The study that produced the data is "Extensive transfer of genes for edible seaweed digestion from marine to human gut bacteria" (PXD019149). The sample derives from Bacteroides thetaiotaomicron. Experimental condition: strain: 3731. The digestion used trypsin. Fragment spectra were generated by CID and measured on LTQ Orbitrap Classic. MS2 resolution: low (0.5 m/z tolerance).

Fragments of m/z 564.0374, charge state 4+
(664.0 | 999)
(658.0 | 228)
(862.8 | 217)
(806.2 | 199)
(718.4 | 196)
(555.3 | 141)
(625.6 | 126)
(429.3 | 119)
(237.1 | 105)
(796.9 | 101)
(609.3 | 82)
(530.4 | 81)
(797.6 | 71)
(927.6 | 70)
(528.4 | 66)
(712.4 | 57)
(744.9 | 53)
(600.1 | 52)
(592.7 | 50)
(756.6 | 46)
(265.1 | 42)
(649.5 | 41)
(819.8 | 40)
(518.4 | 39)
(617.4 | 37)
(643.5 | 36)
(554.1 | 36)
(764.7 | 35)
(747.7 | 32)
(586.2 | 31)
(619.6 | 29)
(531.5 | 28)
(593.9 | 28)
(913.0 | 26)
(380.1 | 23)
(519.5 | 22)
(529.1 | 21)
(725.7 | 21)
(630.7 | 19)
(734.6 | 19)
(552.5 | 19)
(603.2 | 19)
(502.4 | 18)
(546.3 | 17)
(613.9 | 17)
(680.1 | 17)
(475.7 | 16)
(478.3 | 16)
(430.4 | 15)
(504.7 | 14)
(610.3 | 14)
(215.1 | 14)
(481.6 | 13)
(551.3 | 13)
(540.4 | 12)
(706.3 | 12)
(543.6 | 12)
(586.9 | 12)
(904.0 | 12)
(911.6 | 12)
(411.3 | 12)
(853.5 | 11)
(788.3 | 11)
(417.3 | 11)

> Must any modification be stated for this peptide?
No, none to report.

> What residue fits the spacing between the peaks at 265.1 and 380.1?
The difference is 115.0, which corresponds to aspartate (D), residue mass 115.0.

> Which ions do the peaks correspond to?
429.3	y4
530.4	y5
643.5	y6
528.4	y10²⁺
819.8	y15²⁺
664.0	y18³⁺
718.4	y19³⁺
265.1	b2
380.1	b3
600.1	b10²⁺
756.6	b13²⁺
806.2	b14²⁺
862.8	b15²⁺
913.0	b16²⁺
609.3	b16³⁺
796.9	b14-H2O²⁺
237.1	a2
625.6	y17³⁺ or y6-H2O
430.4	y4 13C

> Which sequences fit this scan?
TYDVHGIQFHPESVLTPQGK (very strong, 99%)

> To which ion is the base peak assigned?
The peak at m/z 664.0 belongs to y18³⁺, i.e. the last 18 residues (DVHGIQFHPESVLTPQGK), charge 3+.

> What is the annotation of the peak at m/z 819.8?
The ion y15²⁺ gives the peak at m/z 819.8; it corresponds to the last 15 residues (GIQFHPESVLTPQGK), charge 2+.